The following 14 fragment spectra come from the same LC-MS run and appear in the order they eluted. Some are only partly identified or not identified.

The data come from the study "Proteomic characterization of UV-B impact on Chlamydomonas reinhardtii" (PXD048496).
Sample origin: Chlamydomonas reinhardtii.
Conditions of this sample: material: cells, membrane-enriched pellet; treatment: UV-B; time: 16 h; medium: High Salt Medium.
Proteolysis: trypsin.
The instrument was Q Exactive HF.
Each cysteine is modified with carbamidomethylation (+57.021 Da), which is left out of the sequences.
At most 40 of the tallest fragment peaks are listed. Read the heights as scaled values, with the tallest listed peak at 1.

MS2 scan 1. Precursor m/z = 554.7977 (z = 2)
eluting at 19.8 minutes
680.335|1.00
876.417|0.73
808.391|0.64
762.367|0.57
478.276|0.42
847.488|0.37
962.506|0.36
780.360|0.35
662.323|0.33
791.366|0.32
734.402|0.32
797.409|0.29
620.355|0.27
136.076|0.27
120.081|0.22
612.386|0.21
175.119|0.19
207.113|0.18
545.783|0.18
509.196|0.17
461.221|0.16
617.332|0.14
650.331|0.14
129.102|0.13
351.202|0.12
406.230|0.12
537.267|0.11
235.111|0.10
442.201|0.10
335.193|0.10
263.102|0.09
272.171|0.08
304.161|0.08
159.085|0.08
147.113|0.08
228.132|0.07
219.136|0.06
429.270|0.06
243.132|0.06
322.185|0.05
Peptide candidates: unidentified

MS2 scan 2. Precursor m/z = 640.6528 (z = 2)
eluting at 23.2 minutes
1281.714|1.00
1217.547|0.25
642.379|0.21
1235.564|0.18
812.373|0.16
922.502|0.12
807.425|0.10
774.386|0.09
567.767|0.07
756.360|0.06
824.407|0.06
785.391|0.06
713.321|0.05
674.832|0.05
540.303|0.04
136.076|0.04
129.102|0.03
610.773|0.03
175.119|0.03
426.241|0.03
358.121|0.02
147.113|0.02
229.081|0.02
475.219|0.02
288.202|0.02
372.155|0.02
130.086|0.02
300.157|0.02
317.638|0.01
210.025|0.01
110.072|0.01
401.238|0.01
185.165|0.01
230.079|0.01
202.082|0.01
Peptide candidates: unknown

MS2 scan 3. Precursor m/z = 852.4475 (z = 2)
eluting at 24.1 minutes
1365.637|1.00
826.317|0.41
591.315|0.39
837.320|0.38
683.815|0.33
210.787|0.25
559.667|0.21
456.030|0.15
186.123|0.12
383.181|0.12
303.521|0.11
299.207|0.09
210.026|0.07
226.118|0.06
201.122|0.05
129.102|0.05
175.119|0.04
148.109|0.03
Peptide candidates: no reliable match

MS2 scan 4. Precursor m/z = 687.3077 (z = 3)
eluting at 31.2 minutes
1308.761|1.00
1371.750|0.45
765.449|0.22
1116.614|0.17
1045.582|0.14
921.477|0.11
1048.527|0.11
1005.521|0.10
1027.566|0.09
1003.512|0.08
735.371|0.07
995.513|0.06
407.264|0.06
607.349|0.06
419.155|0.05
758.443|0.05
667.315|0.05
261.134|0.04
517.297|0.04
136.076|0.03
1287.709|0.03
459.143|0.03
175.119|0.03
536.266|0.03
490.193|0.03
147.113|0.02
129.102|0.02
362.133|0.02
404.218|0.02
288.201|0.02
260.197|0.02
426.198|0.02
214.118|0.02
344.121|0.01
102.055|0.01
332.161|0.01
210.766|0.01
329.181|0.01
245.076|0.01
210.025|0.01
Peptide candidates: no confident match

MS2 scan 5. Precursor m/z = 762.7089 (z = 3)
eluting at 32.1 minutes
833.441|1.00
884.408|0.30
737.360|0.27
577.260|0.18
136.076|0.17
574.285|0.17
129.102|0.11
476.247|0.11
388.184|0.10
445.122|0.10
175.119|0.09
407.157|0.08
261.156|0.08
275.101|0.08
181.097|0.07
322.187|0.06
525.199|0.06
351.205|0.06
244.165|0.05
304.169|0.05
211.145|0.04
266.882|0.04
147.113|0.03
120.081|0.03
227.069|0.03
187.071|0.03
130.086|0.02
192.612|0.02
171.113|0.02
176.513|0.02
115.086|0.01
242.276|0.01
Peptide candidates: no peptide assigned

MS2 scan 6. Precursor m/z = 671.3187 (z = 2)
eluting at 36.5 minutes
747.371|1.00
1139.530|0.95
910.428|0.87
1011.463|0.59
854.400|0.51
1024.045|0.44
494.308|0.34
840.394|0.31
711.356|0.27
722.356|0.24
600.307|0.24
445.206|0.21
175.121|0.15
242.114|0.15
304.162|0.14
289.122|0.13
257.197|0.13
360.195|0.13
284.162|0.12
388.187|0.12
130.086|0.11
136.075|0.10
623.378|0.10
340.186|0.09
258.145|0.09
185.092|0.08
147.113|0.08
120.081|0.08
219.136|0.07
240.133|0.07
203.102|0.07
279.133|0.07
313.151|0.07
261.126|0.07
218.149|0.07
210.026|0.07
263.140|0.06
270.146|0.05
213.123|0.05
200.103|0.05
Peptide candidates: none found

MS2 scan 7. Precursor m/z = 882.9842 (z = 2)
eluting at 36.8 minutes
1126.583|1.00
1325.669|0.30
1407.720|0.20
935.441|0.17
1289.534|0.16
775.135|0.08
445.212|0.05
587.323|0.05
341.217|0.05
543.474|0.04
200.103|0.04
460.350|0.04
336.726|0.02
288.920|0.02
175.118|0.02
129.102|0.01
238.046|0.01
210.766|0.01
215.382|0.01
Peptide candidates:
1. VLQVAQPEVVDAAAAGAR | 90%
PTMs: none; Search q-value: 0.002; Source protein: Protein kinase domain-containing protein (CHLRE_17g734250v5, A0A2K3CR86); Protein's organism: Chlamydomonas reinhardtii; Residues the ladder does not order: V1-Q3, A5-Q6, P7-D11, A12-A17
Peak annotations: y1 (175.118), internal-AQ (200.103), b3 (341.217), y7 (587.323), y12 (1126.583), y14 (1325.669), y15-NH3 (1407.720)

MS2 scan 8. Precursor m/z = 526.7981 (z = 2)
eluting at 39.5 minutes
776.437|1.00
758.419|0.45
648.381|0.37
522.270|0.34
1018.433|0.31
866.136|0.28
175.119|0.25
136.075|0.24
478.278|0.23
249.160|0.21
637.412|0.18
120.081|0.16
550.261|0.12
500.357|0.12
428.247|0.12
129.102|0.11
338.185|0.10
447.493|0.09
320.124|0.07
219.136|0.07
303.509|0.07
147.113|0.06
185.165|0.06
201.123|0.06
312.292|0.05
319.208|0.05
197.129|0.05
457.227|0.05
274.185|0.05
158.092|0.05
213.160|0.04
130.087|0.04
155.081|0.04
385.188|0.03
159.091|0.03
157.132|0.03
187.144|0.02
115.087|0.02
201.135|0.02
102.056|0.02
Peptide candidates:
1. LYQGLGFVR | 90%
PTMs: none; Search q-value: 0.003; Source protein: N-acetyltransferase domain-containing protein (CHLRE_14g623800v5, A0A2K3CY59); Protein's organism: Chlamydomonas reinhardtii; Residues the ladder does not order: L1-Y2, G4-L5, G6-F7
Peak annotations: imm F (120.081), imm Y (136.075), y1-NH3 (158.092), y1 (175.119), a2 (249.160), y2 (274.185), y4 (478.278), y6 (648.381), y7 (776.437)

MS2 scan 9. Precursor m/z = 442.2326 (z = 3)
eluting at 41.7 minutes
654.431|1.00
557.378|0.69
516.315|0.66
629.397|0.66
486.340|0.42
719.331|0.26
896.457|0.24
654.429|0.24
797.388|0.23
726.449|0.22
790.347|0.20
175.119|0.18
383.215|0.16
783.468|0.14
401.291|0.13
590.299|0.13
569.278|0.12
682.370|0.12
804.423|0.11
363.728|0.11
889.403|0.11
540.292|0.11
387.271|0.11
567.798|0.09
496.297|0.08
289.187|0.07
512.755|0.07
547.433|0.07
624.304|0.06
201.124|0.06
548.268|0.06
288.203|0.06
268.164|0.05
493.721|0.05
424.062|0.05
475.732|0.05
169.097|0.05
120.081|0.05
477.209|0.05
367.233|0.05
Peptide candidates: no peptide assigned

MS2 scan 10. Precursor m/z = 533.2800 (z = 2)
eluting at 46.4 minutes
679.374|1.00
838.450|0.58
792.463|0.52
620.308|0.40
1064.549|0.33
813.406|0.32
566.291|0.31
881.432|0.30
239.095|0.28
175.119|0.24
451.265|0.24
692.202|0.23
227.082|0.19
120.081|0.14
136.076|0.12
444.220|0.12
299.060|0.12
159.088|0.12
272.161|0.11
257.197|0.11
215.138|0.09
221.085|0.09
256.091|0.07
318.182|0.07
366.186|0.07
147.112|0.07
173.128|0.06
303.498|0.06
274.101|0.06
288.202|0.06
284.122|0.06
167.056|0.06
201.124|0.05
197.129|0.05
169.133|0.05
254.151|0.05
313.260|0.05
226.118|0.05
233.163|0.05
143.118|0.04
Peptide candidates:
1. DGTILDIYR | 85%
PTMs: none; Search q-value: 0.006; Source protein: pantothenate kinase (CHLRE_13g591400v5, A0A2K3D138); Protein's organism: Chlamydomonas reinhardtii; Residues the ladder does not order: D1-T3, I7-Y8
Peak annotations: imm Y (136.076), y1 (175.119), internal-GTI-H2O (254.151), b3-H2O (256.091), internal-GTI (272.161), b3 (274.101), y3 (451.265), y4 (566.291), y5 (679.374), y6 (792.463)

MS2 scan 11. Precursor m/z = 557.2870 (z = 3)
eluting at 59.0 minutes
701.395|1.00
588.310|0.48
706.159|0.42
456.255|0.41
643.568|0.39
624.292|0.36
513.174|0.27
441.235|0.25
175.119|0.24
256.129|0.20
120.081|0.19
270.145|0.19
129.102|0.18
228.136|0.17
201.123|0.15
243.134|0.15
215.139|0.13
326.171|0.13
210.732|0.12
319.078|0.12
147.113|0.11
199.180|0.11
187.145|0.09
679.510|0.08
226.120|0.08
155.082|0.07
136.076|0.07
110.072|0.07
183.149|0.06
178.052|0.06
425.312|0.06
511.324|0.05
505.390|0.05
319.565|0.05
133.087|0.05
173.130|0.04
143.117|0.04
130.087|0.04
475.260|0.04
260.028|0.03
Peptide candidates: no peptide assigned

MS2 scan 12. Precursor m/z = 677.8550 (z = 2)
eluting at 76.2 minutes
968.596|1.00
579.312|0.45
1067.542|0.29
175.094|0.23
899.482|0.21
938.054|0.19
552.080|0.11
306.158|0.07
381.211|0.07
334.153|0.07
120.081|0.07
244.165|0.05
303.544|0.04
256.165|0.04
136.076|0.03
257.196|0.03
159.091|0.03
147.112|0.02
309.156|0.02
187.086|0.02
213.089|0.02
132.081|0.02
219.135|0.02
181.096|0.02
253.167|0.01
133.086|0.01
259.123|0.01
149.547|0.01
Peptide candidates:
1. FWTLLDPTYAK | 45%
Peak annotations: imm F (120.081), imm Y (136.076), y1 (147.112), imm W (159.091), a2 (306.158), b2 (334.153), y3 (381.211), y5 (579.312)

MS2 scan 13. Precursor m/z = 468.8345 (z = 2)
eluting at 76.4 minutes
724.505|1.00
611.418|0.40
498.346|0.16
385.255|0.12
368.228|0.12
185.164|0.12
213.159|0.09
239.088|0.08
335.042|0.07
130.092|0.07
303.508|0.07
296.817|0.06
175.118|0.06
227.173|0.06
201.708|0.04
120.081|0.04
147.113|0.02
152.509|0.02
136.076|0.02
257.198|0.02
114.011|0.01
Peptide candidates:
1. VLLLLPLR | 85%
PTMs: none; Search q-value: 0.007; Source protein: U3 small nucleolar RNA-associated protein 25 (CHLRE_04g218300v5, A0A2K3DU20); Protein's organism: Chlamydomonas reinhardtii; Residues the ladder does not order: V1-L2, P6-L7
Peak annotations: y1 (175.118), a2 (185.164), b2 (213.159), internal-LL (227.173), y3-NH3 (368.228), y3 (385.255), y5 (611.418), y6 (724.505)

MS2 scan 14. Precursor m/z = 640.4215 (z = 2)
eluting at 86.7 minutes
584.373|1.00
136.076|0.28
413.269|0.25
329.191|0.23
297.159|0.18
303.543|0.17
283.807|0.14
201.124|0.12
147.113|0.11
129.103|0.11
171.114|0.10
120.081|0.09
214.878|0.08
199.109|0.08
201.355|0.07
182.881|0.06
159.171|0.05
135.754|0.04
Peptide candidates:
1. LGVSIIIPLVAGK | 70%
Peak annotations: y1-H2O (129.103), y1 (147.113), b2 (171.114), y6 (584.373)